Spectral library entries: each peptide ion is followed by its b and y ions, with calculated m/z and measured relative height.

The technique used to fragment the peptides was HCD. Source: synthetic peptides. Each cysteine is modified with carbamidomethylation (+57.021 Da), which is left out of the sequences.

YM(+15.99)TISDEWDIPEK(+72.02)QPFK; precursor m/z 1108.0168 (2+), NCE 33
[147.113, 63] <y1+>
[294.181, 77] <y2+>
[311.106, 493] <b2+>
[391.234, 435] <y3+>
[412.154, 267] <b3+>
[519.293, 51] <y4+>
[525.238, 28] <b4+>
[612.270, 20] <b5+>
[719.409, 165] <y5+>
[727.297, 20] <b6+>
[848.451, 46] <y6+>
[945.504, 999] <y7+>
[1058.588, 211] <y8+>
[1157.446, 20] <b9+>
[1173.615, 142] <y9+>
[1359.694, 130] <y10+>
[1488.737, 62] <y11+>
[1603.764, 43] <y12+>
[1690.796, 101] <y13+>
[1904.928, 17] <y15+>

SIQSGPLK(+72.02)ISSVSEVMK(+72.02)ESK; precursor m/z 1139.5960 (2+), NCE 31
[147.113, 64] <y1+>
[201.123, 135] <b2+>
[234.145, 128] <y2+>
[329.182, 175] <b3+>
[363.187, 283] <y3+>
[416.214, 84] <b4+>
[473.235, 68] <b5+>
[542.306, 18] <b10++>
[563.304, 148] <y4+>
[570.288, 5] <b6+>
[683.372, 173] <b7+>
[694.344, 226] <y5+>
[793.412, 99] <y6+>
[883.488, 229] <b8+>
[903.482, 155] <y15++>
[922.455, 68] <y7+>
[931.993, 72] <y16++>
[975.509, 75] <y17++>
[996.572, 72] <b9+>
[1009.487, 331] <y8+>
[1039.538, 64] <y18++>
[1066.543, 18] <b19++>
[1083.604, 14] <b10+>
[1170.636, 10] <b11+>
[1195.588, 176] <y10+>
[1269.705, 30] <b12+>
[1282.620, 999] <y11+>
[1395.704, 650] <y12+>
[1595.820, 253] <y13+>
[1708.904, 9] <y14+>
[1805.957, 69] <y15+>
[1862.978, 33] <y16+>
[1950.010, 21] <y17+>

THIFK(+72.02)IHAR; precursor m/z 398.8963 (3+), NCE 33
[175.119, 447] <y1+>
[192.111, 254] <y3++>
[239.114, 803] <b2+>
[246.156, 507] <y2+>
[248.653, 32] <y4++>
[348.711, 151] <y5++>
[352.198, 270] <b3+>
[383.215, 999] <y3+>
[422.245, 360] <y6++>
[478.787, 64] <y7++>
[496.299, 833] <y4+>
[499.266, 61] <b4+>
[696.415, 709] <y5+>
[699.382, 26] <b5+>
[843.484, 584] <y6+>
[956.568, 32] <y7+>

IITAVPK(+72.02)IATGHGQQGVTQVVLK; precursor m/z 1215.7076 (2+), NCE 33
[147.113, 160] <y1+>
[227.175, 437] <b2+>
[260.197, 294] <y2+>
[328.223, 654] <b3+>
[359.265, 301] <y3+>
[399.260, 858] <b4+>
[498.329, 192] <b5+>
[687.440, 138] <y6+>
[843.530, 146] <y8+>
[967.047, 999] <y18++>
[1156.668, 403] <y11+>
[1293.727, 174] <y12+>
[1350.749, 280] <y13+>
[1451.797, 413] <y14+>
[1522.834, 303] <y15+>
[1635.918, 173] <y16+>
[1933.087, 834] <y18+>

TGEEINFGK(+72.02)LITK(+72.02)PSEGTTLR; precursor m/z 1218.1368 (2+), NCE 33
[159.076, 67] <b2+>
[175.119, 157] <y1+>
[288.119, 92] <b3+>
[288.203, 22] <y2+>
[389.251, 25] <y3+>
[417.162, 218] <b4+>
[530.246, 25] <b5+>
[547.320, 122] <y5+>
[644.289, 37] <b6+>
[676.362, 48] <y6+>
[763.394, 25] <y7+>
[791.357, 66] <b7+>
[848.378, 29] <b8+>
[860.447, 999] <y8+>
[1048.495, 51] <b9+>
[1060.563, 246] <y9+>
[1161.611, 649] <y10+>
[1274.695, 382] <y11+>
[1387.779, 331] <y12+>
[1587.895, 54] <y13+>
[1644.917, 266] <y14+>
[1791.985, 104] <y15+>
[1906.028, 81] <y16+>

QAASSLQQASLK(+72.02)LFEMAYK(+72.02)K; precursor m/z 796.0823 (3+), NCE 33
[136.074, 128] <immonium Y>
[147.113, 225] <y1+>
[200.103, 150] <b2+>
[271.140, 94] <b3+>
[347.229, 752] <y2+>
[358.172, 44] <b4+>
[445.204, 90] <b5+>
[494.744, 18] <y7++>
[510.292, 563] <y3+>
[558.288, 179] <b6+>
[581.329, 455] <y4+>
[643.341, 82] <b12++>
[651.344, 10] <y9++>
[686.347, 234] <b7+>
[699.883, 24] <b13++>
[712.370, 539] <y5+>
[786.921, 29] <y12++>
[814.405, 130] <b8+>
[841.412, 499] <y6+>
[885.442, 136] <b9+>
[972.474, 125] <b10+>
[988.481, 999] <y7+>
[1085.559, 271] <b11+>
[1101.565, 684] <y8+>
[1285.675, 101] <b12+>
[1301.681, 368] <y9+>
[1398.759, 34] <b13+>
[1414.765, 94] <y10+>
[1501.797, 147] <y11+>
[1572.834, 56] <y12+>
[1700.893, 14] <y13+>

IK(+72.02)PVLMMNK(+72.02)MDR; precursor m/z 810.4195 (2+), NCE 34
[175.119, 115] <y1+>
[290.146, 12] <y2+>
[314.207, 205] <b2+>
[411.260, 6] <b3+>
[421.186, 19] <y3+>
[443.250, 5] <b7++>
[510.329, 13] <b4+>
[555.759, 4] <y8++>
[605.293, 4] <y9++>
[621.302, 15] <y4+>
[623.413, 3] <b5+>
[653.819, 27] <y10++>
[735.345, 50] <y5+>
[753.878, 20] <y11++>
[866.386, 111] <y6+>
[997.426, 185] <y7+>
[1110.510, 242] <y8+>
[1209.579, 72] <y9+>
[1306.632, 999] <y10+>

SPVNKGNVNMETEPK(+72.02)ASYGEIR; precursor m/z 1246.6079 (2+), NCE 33
[175.119, 238] <y1+>
[185.092, 19] <b2+>
[284.160, 28] <b3+>
[288.203, 116] <y2+>
[398.203, 42] <b4+>
[526.298, 22] <b5+>
[583.320, 90] <b6+>
[697.363, 999] <b7+>
[724.362, 10] <y6+>
[726.354, 8] <y12++>
[795.400, 7] <y7+>
[796.431, 147] <b8+>
[849.412, 4] <b15++>
[898.430, 5] <y15++>
[995.516, 12] <y8+>
[1041.515, 21] <b10+>
[1092.568, 12] <y9+>
[1322.659, 6] <y11+>

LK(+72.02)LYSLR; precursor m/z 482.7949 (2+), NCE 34
[175.119, 144] <y1+>
[288.203, 26] <y2+>
[314.207, 251] <b2+>
[375.235, 83] <y3+>
[426.253, 17] <y6++>
[427.292, 36] <b3+>
[538.298, 364] <y4+>
[651.382, 999] <y5+>
[851.499, 317] <y6+>

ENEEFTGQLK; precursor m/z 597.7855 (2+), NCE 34
[147.113, 625] <y1+>
[244.093, 320] <b2+>
[260.197, 316] <y2+>
[373.135, 107] <b3+>
[388.255, 97] <y3+>
[445.277, 639] <y4+>
[546.325, 925] <y5+>
[693.393, 999] <y6+>
[822.436, 493] <y7+>
[951.478, 413] <y8+>
[1065.521, 46] <y9+>

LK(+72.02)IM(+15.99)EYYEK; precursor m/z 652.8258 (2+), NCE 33
[147.113, 364] <y1+>
[276.155, 161] <y2+>
[314.207, 974] <b2+>
[427.292, 125] <b3+>
[439.219, 334] <y3+>
[496.226, 34] <y7++>
[574.327, 17] <b4+>
[596.284, 128] <y8++>
[602.282, 284] <y4+>
[703.370, 66] <b5+>
[731.325, 248] <y5+>
[866.433, 49] <b6+>
[878.360, 542] <y6+>
[991.444, 999] <y7+>
[1191.560, 215] <y8+>